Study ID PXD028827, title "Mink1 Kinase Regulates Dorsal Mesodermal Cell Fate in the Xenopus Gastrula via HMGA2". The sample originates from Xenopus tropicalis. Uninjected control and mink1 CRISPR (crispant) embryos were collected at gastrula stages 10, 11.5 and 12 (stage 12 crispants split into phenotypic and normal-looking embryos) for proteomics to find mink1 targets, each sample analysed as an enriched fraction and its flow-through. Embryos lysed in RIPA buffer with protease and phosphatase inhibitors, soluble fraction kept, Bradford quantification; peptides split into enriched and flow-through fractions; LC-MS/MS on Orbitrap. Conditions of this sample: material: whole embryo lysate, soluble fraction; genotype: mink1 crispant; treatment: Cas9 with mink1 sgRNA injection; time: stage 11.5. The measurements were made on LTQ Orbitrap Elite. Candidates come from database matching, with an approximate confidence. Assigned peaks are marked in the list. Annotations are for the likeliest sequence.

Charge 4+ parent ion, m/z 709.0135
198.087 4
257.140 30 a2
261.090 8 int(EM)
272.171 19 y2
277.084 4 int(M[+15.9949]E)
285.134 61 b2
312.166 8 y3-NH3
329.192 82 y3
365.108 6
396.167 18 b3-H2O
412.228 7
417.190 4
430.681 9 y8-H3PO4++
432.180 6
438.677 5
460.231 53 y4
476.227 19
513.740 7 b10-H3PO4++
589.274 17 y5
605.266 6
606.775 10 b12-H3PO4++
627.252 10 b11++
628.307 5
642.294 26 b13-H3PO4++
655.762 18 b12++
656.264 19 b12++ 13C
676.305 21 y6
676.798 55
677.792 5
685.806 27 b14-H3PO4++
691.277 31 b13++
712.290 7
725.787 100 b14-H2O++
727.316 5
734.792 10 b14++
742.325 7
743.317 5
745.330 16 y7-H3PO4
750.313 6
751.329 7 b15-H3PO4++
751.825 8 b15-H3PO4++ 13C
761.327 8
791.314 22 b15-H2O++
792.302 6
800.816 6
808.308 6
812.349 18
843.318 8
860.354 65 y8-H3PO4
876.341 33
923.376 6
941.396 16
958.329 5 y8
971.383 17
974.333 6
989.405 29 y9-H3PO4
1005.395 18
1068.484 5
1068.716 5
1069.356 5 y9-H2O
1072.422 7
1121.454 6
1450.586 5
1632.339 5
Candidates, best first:
* HFESTGRAS[+79.9663]AEGASMM[+15.9949]EDS[+79.9663]SEMGPR (45%)
* HFES[+79.9663]TGRASAEGASMM[+15.9949]EDS[+79.9663]SEMGPR (25%)
* HFESTGRAS[+79.9663]AEGASM[+15.9949]MEDS[+79.9663]SEMGPR (20%)
* HFEST[+79.9663]GRASAEGASMM[+15.9949]EDS[+79.9663]SEMGPR (10%)
Positional isomers that this scan does not fully resolve.
Measured neutral mass: 2832.025 Da